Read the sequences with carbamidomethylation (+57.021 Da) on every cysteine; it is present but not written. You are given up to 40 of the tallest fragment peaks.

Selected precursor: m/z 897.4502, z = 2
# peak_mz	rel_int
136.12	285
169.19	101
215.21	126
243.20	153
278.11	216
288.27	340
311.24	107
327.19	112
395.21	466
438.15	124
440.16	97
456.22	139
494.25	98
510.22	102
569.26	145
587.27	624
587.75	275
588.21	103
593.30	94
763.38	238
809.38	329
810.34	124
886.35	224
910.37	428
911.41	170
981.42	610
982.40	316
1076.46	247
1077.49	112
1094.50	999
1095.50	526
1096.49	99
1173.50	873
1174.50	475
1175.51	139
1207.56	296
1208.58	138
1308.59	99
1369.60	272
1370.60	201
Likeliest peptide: IEENTILATGLEDYGR (99%)
Mods: none
Formula: C77H124N20O29
Precursor mass error: +0.9 ppm
Matched intensity: 60%
Bond coverage: 9 of 15
Precursor neutral mass: 1792.886 Da
Peak labels:
ion	m/z
imm Y	136.12
a2 or y2-NH3	215.21
b2	243.20
y3	395.21
y8²⁺	456.22
y4	510.22
b5-H2O	569.26
b5	587.27
y7	809.38
y7 M+1	810.34
y8	910.37
y8 M+1	911.41
y9	981.42
y9 M+1	982.40
y10-H2O	1076.46
y10	1094.50
y10 M+1	1095.50
y11	1207.56
y11 M+1	1208.58
y12	1308.59

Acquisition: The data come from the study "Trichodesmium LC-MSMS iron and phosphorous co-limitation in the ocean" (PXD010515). Source organism: Trichodesmium erythraeum IMS101. The peptides result from digestion with trypsin. Spectra from Orbitrap Fusion. MS2 resolution: low (0.5 m/z tolerance).